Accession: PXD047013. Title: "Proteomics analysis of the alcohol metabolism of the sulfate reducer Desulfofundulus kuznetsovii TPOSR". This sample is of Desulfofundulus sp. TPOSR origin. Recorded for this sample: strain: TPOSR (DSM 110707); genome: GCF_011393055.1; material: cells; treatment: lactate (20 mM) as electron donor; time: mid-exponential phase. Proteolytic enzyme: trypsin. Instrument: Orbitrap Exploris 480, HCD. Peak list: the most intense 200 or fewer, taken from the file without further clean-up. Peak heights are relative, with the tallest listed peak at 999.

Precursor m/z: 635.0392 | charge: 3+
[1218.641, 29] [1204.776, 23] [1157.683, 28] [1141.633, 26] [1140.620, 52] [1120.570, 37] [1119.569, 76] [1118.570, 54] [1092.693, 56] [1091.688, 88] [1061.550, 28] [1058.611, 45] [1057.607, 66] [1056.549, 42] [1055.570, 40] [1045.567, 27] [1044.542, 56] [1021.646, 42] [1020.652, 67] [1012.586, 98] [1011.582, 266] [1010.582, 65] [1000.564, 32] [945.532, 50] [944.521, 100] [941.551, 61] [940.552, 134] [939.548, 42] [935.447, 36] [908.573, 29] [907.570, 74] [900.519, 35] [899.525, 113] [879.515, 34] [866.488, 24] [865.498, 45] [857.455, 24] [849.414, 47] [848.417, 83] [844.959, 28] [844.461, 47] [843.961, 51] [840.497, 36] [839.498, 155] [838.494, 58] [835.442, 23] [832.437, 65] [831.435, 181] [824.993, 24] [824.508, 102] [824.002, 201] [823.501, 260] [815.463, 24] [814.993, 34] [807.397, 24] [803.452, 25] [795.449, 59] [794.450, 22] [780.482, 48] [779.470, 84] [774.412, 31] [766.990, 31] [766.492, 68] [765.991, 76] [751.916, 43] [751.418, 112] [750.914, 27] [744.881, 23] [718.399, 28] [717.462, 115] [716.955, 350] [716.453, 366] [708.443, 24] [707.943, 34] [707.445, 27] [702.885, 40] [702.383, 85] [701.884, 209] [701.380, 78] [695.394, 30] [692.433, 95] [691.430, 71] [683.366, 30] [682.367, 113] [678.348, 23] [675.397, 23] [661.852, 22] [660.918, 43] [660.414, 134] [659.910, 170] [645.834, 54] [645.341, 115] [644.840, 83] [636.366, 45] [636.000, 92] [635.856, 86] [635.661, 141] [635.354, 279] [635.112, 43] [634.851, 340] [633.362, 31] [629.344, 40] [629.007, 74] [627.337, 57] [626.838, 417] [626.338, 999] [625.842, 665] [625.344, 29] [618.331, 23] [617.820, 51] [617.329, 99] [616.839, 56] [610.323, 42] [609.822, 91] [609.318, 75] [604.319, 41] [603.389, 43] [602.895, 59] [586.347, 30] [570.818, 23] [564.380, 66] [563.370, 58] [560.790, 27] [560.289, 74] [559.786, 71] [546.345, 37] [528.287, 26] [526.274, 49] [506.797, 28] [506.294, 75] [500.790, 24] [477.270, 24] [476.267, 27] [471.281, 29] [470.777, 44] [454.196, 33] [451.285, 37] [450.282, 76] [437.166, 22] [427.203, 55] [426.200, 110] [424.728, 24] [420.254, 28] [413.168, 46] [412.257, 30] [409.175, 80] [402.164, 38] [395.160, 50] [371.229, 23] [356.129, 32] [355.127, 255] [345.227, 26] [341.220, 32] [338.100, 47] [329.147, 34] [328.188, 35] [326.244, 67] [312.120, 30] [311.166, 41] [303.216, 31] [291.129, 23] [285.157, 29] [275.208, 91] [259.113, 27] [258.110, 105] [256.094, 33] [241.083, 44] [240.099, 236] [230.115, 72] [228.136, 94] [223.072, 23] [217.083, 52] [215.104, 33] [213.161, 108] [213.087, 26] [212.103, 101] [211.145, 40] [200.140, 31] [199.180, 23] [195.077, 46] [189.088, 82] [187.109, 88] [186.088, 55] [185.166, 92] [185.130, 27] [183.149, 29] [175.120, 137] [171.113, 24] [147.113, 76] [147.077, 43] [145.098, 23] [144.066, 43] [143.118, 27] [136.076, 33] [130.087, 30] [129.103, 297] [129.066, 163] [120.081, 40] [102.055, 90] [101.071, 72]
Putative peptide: EQDVLNLALKYELVKK
Confidence in the match: almost certain
Formula: C87H147N21O26; Calculated monoisotopic mass: 1902.0826 Da; Matched intensity: 27%; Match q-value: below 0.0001; Neutral mass: 1902.096 Da; Order not fixed by the main ion series: E1-Q2, Y11-V14
Explained peaks:
- 101.071: Imm-Q
- 102.055: a1
- 129.103: y1-H2O
- 130.087: y1-NH3
- 136.076: Imm-Y
- 147.113: y1
- 230.115: a2
- 240.099: b2-H2O
- 241.083: b2-NH3
- 258.110: b2
- 259.113: b2+i
- 275.208: y2
- 328.188: int(DVL)
- 341.220: int(LNL)
- 355.127: b3-H2O
- 356.129: b3-H2O+i
- 412.257: int(LNLA)
- 454.196: b4-H2O
- 546.345: y9(2+)
- 602.895: y10(2+)
- 659.910: y11(2+)
- 660.414: y11(2+)+i
- 660.918: y11(2+)+2i
- 707.445: y12-H2O(2+)
- 707.943: y12-NH3(2+)
- 708.443: y12-NH3(2+)+i
- 716.453: y12(2+)
- 716.955: y12(2+)+i
- 717.462: y12(2+)+2i
- 765.991: y13(2+)
- 766.492: y13(2+)+i
- 766.990: y13(2+)+2i
- 779.470: y6
- 814.993: y14-NH3(2+)
- 823.501: y14(2+)
- 824.002: y14(2+)+i
- 824.508: y14(2+)+2i
- 907.570: y7
- 908.573: y7+i
- 1020.652: y8
- 1091.688: y9
- 1092.693: y9+i
- 1204.776: y10
Likely interfering peptide: LVLLGSEAAAVAR [z=2] - y1 175.120, b2 213.161, b3 326.244, y3 345.227, y8 774.412, y9 831.435, y10 944.521, y11 1057.607